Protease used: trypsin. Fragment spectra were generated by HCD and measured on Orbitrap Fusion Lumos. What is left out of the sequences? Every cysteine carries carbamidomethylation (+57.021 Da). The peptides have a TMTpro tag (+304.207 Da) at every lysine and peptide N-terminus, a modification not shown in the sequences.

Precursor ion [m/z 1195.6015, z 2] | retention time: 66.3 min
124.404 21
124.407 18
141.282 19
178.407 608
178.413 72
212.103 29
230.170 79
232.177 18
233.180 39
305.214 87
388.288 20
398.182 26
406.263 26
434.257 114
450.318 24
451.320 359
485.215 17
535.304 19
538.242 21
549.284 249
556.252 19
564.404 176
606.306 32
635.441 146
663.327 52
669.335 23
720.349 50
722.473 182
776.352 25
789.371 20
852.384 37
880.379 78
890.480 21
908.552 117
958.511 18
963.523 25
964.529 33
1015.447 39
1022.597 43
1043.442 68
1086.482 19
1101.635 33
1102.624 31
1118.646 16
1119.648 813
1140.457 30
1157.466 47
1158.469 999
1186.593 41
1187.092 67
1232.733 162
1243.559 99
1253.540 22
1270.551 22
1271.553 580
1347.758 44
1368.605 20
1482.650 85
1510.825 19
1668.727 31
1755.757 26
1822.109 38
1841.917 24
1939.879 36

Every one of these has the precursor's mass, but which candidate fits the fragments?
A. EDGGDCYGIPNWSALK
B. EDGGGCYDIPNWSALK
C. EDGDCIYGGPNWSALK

B
b and y ions matched: 20 for A, 25 for B and 17 for C.

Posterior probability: 99%
Peak assignments:
internal PN	212.103
whole tag	305.214
internal PNW	398.182
a1	406.263
b1	434.257
y1	451.320
internal PNWS	485.215
b2	549.284
internal PNWSA	556.252
y2	564.404
b3	606.306
y3	635.441
b4	663.327
internal PNWSAL	669.335
b5	720.349
y4	722.473
a6	852.384
b6	880.379
y5	908.552
a7	1015.447
y6	1022.597
b7	1043.442
y7-H2O	1101.635
y7-NH3	1102.624
y7	1119.648
b8-H2O	1140.457
b8	1158.469
precursor-H2O²⁺	1186.593
precursor-NH3²⁺	1187.092
y8	1232.733
a9	1243.559
b9-H2O	1253.540
b9	1271.553
y9	1347.758
b10	1368.605
b11	1482.650
y10	1510.825
b12	1668.727
b13	1755.757
y14	1841.917
b15	1939.879